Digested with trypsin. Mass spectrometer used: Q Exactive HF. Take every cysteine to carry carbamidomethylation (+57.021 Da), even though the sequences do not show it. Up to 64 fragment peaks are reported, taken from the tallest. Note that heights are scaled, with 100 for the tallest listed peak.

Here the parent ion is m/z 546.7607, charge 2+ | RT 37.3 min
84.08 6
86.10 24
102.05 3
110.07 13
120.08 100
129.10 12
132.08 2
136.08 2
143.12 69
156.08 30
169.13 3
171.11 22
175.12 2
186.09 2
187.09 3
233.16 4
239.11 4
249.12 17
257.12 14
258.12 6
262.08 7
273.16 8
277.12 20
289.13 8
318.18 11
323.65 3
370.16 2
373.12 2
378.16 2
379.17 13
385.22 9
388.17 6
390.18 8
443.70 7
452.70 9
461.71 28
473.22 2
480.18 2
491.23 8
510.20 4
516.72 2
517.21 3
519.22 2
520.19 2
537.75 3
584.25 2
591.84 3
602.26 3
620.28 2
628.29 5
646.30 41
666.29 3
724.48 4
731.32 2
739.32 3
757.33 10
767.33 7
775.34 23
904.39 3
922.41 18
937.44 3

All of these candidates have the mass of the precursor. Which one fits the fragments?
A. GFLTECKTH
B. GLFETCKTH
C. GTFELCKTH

B fits best. Match counts for b and y ions: 7 for A, 12 for B and 4 for C.

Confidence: 0.99
What each peak is:
- 84.08: immonium K-17
- 86.10: immonium L/I
- 102.05: immonium E
- 110.07: immonium H
- 120.08: immonium F
- 143.12: a2
- 156.08: y1
- 171.11: b2
- 239.11: y2-18
- 249.12: int(FE-28)
- 257.12: y2
- 262.08: int(TC)
- 277.12: int(FE)
- 289.13: int(CK)
- 318.18: b3
- 323.65: y5^2
- 378.16: int(FET)
- 379.17: y6-18^2
- 385.22: y3
- 388.17: y6^2
- 390.18: int(TCK)
- 452.70: y7-18^2
- 461.71: y7^2
- 491.23: int(TCKT)
- 519.22: int(ETCK)
- 537.75: parent-18^2
- 628.29: y5-18
- 646.30: y5
- 757.33: y6-18
- 775.34: y6
- 904.39: y7-18
- 922.41: y7
- 937.44: b8